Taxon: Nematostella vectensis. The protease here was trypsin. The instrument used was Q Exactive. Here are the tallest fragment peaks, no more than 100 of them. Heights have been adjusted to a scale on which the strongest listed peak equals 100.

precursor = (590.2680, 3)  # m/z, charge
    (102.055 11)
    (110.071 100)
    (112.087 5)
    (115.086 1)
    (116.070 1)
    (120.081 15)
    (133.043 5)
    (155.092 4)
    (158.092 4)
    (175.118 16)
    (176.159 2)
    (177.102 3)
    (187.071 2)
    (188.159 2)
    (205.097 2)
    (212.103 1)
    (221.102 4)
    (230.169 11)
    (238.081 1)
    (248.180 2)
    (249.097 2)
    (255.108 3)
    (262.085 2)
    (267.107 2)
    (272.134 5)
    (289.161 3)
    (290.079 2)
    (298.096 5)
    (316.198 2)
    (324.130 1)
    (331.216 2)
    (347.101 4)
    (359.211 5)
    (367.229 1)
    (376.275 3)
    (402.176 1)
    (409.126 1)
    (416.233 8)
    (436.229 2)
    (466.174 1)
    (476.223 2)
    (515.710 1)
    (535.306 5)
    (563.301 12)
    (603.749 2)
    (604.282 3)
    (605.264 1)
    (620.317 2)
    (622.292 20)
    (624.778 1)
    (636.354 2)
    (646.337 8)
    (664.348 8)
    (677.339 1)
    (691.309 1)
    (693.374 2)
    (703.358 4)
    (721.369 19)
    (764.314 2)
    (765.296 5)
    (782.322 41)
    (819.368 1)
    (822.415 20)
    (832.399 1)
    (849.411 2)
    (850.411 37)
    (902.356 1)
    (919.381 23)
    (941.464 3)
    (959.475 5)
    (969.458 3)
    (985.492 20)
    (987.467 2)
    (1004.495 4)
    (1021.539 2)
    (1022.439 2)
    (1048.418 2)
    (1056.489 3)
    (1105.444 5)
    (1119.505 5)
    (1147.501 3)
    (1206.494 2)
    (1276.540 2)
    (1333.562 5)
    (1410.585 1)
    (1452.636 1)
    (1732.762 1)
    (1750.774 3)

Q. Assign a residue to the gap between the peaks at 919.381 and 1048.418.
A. The distance between the peaks is 129.037, which fits the residue mass of glutamate (E), 129.043.

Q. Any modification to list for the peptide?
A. Yes, modified as follows: a TMT 6/10/11-plex tag on the N-terminus and carbamidomethylation on C8.

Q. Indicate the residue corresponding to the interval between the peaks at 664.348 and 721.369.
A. The step is 57.021; glycine (G) has residue mass 57.021 and matches it.

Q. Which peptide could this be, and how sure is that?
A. [TMT6plex]-EGFTGEHC[Carbamidomethyl]EGFNR, confident, 99%

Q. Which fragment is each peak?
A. 110.071 is imm. H, 782.322 is y6, 850.411 is b6, 919.381 is y7, 822.415 is a6, 622.292 is y5, 721.369 is b5, 175.118 is y1, 120.081 is imm. F, 563.301 is b3, 230.169 is intact tag, 102.055 is imm. E, 664.348 is b4, 416.233 is b2, 646.337 is b4-H2O, 535.306 is a3, 359.211 is b1, 959.475 is a7, 1105.444 is y9, 765.296 is y6-NH3, 133.043 is imm. C(cam), 272.134 is y2-NH3, 112.087 is imm. R-NH3, 1333.562 is b10, 298.096 is int HC[Carbamidomethyl], 1119.505 is a8, 158.092 is y1-NH3, 347.101 is int C[Carbamidomethyl]EG, 703.358 is b5-H2O, 1147.501 is b8, 969.458 is b7-H2O, 604.282 is y5-H2O, 289.161 is y2, 177.102 is int GF-CO, 636.354 is a4, 187.071 is int GE, 331.216 is a1, 476.223 is y4-NH3, 987.467 is b7, 249.097 is int EH-H2O, 290.079 is int C[Carbamidomethyl]E, 267.107 is int EH, 436.229 is y3, 1276.540 is b9, 764.314 is y6-H2O, 693.374 is a5, 1206.494 is y10, 1048.418 is y8, 262.085 is int C[Carbamidomethyl]E-CO, 603.749 is y10 2+, 205.097 is int GF, 324.130 is int GEH, 902.356 is y7-NH3, 832.399 is b6-H2O, 1410.585 is y12, 515.710 is y8-H2O 2+, 605.264 is y5-NH3

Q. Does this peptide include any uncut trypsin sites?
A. The peptide contains none.